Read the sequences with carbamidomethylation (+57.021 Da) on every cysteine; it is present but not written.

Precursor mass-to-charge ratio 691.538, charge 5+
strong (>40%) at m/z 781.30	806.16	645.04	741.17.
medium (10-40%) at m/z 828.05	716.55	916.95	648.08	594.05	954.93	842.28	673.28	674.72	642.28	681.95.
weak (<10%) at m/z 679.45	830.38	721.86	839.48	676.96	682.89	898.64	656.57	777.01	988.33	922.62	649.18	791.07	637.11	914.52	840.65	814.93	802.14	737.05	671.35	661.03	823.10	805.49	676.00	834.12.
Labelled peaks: none made
Interpretation: unassigned

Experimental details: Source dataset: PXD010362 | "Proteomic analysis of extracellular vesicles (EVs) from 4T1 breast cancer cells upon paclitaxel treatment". Sampled organism(s): Mus musculus. Sample details: strain: 4T1; material: extracellular vesicles; treatment: paclitaxel; time: 72 h; medium: EV-depleted medium with 5% FBS. Mass spectrometer used: LTQ Orbitrap Elite. Fragment masses are of low resolution, good to about 0.5 m/z.